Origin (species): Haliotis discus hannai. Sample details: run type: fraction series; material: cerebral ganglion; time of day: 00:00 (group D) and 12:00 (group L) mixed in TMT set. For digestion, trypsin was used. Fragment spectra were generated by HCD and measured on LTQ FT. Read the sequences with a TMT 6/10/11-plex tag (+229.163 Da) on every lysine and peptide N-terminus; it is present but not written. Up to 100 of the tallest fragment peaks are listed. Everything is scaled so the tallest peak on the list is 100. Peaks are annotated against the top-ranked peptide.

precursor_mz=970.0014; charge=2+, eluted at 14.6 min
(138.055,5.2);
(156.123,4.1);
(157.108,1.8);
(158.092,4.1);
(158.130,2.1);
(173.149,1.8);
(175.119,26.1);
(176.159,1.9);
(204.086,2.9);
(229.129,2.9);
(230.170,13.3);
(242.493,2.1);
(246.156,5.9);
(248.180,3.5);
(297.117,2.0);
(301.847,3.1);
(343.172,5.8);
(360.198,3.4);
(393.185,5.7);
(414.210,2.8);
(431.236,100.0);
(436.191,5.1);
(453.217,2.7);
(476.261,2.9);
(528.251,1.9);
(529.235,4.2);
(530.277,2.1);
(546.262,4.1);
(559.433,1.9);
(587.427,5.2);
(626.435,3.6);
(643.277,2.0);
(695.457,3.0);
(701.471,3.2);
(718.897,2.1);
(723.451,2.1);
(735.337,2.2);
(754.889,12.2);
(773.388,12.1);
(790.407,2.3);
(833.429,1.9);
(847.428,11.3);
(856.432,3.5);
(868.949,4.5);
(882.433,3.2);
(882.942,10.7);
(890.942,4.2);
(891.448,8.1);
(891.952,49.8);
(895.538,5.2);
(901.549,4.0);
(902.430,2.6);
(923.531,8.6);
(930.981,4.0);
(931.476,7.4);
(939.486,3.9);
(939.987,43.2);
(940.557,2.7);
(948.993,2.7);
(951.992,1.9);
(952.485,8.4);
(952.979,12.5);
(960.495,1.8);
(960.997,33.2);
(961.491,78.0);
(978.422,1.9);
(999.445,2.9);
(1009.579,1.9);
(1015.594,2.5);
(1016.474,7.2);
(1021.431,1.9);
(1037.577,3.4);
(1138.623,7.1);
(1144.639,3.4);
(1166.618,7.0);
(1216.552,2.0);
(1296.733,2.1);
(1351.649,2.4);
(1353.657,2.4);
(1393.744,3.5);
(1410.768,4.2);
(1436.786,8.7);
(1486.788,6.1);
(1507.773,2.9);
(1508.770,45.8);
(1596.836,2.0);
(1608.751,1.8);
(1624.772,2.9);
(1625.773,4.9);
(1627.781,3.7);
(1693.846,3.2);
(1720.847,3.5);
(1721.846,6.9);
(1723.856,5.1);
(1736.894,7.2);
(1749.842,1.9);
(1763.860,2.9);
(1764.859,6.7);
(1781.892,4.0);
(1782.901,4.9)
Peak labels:
157.108  y1-H2O
158.092  y1-NH3
175.119  y1
229.129  y2-NH3
230.170  cleaved tag
246.156  y2
343.172  y3-NH3
360.198  y3
414.210  y4-NH3
431.236  y4
528.251  y5-H2O
529.235  y5-NH3
546.262  y5
559.433  a1
587.427  b1
643.277  y6-NH3
701.471  b2
754.889  b9++
773.388  y7
790.407  b10++
847.428  b11++
882.942  b12++
895.538  a4
902.430  y8
923.531  b4
960.997  parent-H2O++
961.491  parent-NH3++
999.445  y9-NH3
1009.579  a5
1016.474  y9
1037.577  b5
1138.623  a6
1166.618  b6
1393.744  b8
1508.770  b9
1693.846  b11
Matches:
1) KNAENELNDANAR and a sodium ion in place of a proton (+21.982 Da), position not fixed by the fragments | 0.90
Protein: Paramyosin (A0A286QYA2) | Location: 623-635 | Measured neutral mass: 1937.988 Da